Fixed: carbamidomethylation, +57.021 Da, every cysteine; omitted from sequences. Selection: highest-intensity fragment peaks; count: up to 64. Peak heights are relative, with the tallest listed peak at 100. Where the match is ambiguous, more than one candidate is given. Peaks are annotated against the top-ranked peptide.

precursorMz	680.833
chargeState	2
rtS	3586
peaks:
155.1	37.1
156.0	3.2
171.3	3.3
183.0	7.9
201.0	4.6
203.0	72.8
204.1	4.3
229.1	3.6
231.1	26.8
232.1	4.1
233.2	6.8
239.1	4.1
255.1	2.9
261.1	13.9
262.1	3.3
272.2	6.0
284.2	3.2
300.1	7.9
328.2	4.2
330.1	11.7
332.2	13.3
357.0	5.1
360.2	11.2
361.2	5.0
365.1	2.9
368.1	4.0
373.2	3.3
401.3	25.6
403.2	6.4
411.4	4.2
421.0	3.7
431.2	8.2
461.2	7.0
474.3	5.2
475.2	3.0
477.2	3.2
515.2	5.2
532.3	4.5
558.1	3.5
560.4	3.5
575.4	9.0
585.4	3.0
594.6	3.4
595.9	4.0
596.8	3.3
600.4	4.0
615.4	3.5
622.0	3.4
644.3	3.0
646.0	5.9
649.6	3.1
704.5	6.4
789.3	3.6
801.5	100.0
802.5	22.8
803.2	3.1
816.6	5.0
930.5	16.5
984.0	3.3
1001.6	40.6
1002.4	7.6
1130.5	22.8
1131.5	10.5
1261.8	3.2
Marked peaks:
| m/z | ion |
|---|---|
| 361.2 | y2 +WR |
| 474.3 | y3 +L |
| 575.4 | y4 +T |
| 704.5 | y5 +E |
| 801.5 | y6 +P |
| 401.3 | y6++ |
| 930.5 | y7 +E |
| 1001.6 | y8 +A |
| 1130.5 | y9 +E |
| 231.1 | b2 +VM |
| 360.2 | b3 +E |
| 431.2 | b4 +A |
| 560.4 | b5 +E |
| 203.0 | a2 |
| 332.2 | a3 |
| 403.2 | a4 |
| 802.5 | y6 isotope |
| 1131.5 | y9 isotope |
Candidate peptides: {"VMEAEPETLWR": "99%"}
Elemental formula: C60H93N15O19S; Monoisotopic mass: 1359.6493 Da; Intensity explained: 63%; From protein: Hydroxyacylglutathione hydrolase (gloB, A0AAX3W9S5); Organism: Methylorubrum extorquens

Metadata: The sample derives from Methylorubrum extorquens PA1. Recorded for this sample: strain: PA1; material: bacterial cells. Proteins were cut into peptides with trypsin. Tandem mass spectra were obtained on Orbitrap Fusion by means of HCD fragmentation. Fragment tolerance: 0.5 m/z.